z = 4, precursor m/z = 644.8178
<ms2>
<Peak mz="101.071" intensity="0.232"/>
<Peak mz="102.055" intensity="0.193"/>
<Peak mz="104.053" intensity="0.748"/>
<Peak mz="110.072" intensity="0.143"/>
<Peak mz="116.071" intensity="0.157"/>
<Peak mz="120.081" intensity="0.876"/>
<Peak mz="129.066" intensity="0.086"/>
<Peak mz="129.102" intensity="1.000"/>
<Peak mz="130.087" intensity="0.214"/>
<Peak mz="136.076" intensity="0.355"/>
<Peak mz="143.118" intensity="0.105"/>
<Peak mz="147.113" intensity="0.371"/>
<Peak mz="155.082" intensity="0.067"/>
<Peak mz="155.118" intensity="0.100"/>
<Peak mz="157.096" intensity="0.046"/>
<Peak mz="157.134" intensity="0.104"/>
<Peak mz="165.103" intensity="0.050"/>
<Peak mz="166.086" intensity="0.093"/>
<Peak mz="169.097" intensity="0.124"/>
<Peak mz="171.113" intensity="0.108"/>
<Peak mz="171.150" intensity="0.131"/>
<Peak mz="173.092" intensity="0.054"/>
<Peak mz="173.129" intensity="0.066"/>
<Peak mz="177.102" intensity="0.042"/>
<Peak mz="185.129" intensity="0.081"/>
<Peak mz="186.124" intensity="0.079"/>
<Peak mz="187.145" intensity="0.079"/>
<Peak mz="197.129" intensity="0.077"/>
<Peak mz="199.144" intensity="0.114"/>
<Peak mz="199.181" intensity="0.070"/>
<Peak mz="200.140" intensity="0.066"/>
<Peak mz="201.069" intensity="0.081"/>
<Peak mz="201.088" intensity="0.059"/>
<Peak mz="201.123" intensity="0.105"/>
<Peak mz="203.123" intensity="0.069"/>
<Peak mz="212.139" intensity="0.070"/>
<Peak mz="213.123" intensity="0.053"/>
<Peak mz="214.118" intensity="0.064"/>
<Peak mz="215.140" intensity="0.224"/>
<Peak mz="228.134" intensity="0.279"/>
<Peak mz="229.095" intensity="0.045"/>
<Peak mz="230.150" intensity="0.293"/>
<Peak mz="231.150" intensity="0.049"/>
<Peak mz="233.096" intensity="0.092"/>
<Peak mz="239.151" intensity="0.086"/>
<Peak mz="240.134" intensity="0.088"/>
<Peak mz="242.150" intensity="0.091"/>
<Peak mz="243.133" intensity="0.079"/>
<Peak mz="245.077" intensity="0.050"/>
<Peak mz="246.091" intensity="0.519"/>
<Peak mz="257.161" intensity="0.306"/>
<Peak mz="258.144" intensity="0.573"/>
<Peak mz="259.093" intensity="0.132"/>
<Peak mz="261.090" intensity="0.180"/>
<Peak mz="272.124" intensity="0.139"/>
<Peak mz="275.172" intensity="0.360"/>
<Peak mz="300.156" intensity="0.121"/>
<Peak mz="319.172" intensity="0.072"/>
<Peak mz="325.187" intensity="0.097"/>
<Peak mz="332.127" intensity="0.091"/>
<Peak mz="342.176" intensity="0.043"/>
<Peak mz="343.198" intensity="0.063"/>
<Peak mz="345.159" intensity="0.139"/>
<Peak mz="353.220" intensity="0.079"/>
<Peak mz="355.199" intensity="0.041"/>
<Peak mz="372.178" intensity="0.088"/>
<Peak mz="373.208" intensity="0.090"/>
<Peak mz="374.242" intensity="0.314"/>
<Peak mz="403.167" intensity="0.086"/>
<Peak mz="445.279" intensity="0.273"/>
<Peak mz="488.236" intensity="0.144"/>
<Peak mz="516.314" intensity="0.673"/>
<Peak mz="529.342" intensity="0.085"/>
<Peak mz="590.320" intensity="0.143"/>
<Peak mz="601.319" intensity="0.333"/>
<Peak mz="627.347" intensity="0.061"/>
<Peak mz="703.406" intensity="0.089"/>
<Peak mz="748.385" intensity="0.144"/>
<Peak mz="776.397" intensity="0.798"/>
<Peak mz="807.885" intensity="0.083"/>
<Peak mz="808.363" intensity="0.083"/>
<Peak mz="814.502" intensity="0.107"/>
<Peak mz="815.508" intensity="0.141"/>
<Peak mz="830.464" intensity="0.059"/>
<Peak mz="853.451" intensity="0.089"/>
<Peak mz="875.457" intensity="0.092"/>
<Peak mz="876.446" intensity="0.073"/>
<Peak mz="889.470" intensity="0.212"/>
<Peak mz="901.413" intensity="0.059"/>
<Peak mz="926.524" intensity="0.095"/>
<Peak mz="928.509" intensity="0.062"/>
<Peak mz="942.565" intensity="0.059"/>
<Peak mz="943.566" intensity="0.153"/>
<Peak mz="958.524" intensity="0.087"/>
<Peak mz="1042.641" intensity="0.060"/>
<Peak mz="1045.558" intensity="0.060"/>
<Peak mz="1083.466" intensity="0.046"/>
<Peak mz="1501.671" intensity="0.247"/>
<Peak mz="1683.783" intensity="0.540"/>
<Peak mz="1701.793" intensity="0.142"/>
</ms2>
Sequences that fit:
* TKE[Methyl]DIFQQMDHNLSVMEAAVQK: 90%
Mods: methylation on E3
Molecular formula: C110H178N30O37S2
Calculated mass: 2575.2411 Da
Mass error: +0.4 ppm
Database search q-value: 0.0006
From protein: Probable L-serine dehydratase, alpha chain (sdaAA, O34607)
Position in protein: 34-55
Observed mass: 2575.242 Da
Peak labels: imm Q = 101.071, imm E = 102.055, imm M = 104.053, imm H = 110.072, imm F = 120.081, y1-H2O = 129.102, y1-NH3 = 130.087, int AV-CO = 143.118, y1 = 147.113, int AV = 171.113, int EA-CO = 173.092, int LS-CO = 173.129, int NL-CO = 200.140, int EA = 201.088, int LS = 201.123, b2-H2O = 212.139, b2-NH3 = 213.123, int NL = 228.134, b2 = 230.150, int ME-CO = 233.096, int AAV = 242.150, y2-H2O = 257.161, y2-NH3 = 258.144, int E[Methyl]D = 259.093, int ME = 261.090, int EAA = 272.124, y2 = 275.172, int MEA = 332.127, b3-H2O = 355.199, int E[Methyl]DI = 372.178, b3 = 373.208, y3 = 374.242, int MEAA = 403.167, y4 = 445.279, b4 = 488.236, y5 = 516.314, b5 = 601.319, y6-H2O = 627.347, b6 = 748.385, y7 = 776.397, b13++ = 807.885, y8 = 875.457, b7 = 876.446, b12 = 1501.671, b14-H2O = 1683.783, b14 = 1701.793

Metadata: Organism: Bacillus subtilis subsp. subtilis str. 168. Recorded for this sample: strain: 168. Proteins were cut into peptides with trypsin. Instrument for these spectra: Q Exactive.